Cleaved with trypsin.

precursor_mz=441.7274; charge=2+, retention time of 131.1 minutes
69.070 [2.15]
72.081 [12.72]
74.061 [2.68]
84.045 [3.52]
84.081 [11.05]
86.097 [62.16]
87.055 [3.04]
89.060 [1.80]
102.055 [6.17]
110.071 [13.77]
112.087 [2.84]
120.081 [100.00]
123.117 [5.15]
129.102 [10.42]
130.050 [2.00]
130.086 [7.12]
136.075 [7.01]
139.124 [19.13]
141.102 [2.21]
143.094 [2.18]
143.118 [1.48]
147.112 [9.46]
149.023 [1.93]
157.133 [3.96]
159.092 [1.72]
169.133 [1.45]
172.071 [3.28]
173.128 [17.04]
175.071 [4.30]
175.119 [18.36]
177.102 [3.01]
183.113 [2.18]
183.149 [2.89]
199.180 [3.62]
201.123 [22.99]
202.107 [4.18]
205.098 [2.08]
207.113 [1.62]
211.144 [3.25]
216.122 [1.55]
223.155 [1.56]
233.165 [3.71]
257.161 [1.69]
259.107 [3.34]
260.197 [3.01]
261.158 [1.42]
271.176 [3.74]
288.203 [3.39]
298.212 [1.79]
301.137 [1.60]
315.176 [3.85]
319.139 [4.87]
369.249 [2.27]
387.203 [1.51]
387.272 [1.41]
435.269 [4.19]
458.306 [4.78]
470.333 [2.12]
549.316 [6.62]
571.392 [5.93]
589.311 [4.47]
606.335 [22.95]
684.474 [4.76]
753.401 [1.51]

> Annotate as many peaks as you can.
y1 175.119; y2 288.203; y3 435.269; y4 549.316; y5 606.335; y6 753.401; b1 130.050; y2-NH3 271.176; y5-NH3 589.311; b2-H2O 259.107; a1 102.055; internal GN 172.071; internal FG-CO 177.102; internal FG 205.098; internal FL-CO 233.165; internal FL 261.158; internal FGN 319.139; immonium L/I 86.097; immonium N 87.055; immonium R-NH3 112.087; immonium F 120.081

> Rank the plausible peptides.
1. [+42.0106]-SFGNFLR (prob. 0.99)